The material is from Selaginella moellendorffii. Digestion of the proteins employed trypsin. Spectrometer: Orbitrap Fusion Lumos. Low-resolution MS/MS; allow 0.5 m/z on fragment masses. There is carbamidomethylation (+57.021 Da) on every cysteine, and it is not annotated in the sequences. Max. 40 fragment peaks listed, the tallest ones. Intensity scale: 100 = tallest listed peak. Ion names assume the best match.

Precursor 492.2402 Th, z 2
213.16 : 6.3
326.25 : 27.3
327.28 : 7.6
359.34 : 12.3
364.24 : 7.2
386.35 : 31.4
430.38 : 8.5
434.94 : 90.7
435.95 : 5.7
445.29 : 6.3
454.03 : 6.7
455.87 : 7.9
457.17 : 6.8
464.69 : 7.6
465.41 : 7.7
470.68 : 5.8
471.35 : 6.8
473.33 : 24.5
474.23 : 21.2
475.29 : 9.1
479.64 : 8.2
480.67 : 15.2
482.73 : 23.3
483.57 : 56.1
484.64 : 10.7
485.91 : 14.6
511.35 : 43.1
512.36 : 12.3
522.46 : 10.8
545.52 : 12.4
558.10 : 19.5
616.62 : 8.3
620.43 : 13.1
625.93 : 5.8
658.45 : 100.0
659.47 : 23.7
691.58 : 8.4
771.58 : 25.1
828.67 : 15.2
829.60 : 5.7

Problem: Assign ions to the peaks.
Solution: 364.24 y3, 511.35 y4, 658.45 y5, 771.58 y6, 386.35 y6++, 434.94 y7++, 213.16 b2, 326.25 b3, 473.33 b4, 620.43 b5, 691.58 b6, 445.29 a4, 483.57 precursor-H2O++, 512.36 y4 isotope, 659.47 y5 isotope

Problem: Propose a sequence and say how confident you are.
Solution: DPIFFAHH - 99%

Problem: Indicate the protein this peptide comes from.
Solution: Tyrosinase copper-binding domain-containing protein (SELMODRAFT_164684, D8QTP9), residues 361 to 368; it is shared, with other genes numbering 1.

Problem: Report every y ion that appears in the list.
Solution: y3, y4, y5, y6 and y7.

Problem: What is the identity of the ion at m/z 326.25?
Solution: The ion b3 accounts for m/z 326.25: the first 3 residues (DPI), charge 1+.